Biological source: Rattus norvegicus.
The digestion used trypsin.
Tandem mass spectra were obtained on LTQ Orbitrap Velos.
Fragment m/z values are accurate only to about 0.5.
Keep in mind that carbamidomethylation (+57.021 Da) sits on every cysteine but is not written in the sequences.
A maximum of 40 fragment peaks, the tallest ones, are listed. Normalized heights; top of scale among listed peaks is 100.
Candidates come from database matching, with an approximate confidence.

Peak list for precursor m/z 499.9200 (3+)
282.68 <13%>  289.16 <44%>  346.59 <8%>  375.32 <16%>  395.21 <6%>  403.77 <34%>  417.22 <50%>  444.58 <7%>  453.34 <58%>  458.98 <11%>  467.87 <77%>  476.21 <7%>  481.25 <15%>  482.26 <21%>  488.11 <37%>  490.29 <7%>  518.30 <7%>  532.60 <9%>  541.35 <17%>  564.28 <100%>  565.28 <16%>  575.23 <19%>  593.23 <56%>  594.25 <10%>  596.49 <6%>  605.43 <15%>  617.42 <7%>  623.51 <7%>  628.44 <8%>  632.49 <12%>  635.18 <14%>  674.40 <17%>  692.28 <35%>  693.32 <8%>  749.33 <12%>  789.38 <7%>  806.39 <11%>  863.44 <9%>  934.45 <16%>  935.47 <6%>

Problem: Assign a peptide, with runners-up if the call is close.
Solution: FSSATVVGNAFQGGR
Certainty: secure

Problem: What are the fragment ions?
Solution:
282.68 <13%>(y5^2)  289.16 <44%>(y3)  346.59 <8%>(b7^2)  375.32 <16%>(y7^2 or b8^2)  395.21 <6%>(?)  403.77 <34%>(y8^2)  417.22 <50%>(y4)  444.58 <7%>(?)  453.34 <58%>(y9^2)  458.98 <11%>(b10-H2O^2)  467.87 <77%>(b10^2)  476.21 <7%>(b5-H2O)  481.25 <15%>(?)  482.26 <21%>(?)  488.11 <37%>(?)  490.29 <7%>(?)  518.30 <7%>(?)  532.60 <9%>(?)  541.35 <17%>(b11^2)  564.28 <100%>(y5)  565.28 <16%>(?)  575.23 <19%>(b6-H2O)  593.23 <56%>(b6)  594.25 <10%>(b6+i)  596.49 <6%>(b12-H2O^2)  605.43 <15%>(b12^2)  617.42 <7%>(y6-H2O)  623.51 <7%>(y13-H2O^2)  628.44 <8%>(?)  632.49 <12%>(y13^2)  635.18 <14%>(y6)  674.40 <17%>(?)  692.28 <35%>(b7)  693.32 <8%>(b7+i)  749.33 <12%>(y7 or b8)  789.38 <7%>(y8-NH3)  806.39 <11%>(y8)  863.44 <9%>(b9)  934.45 <16%>(b10)  935.47 <6%>(b10+i)

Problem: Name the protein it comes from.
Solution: Grifin (Grifin, O88644), residues 51 to 65.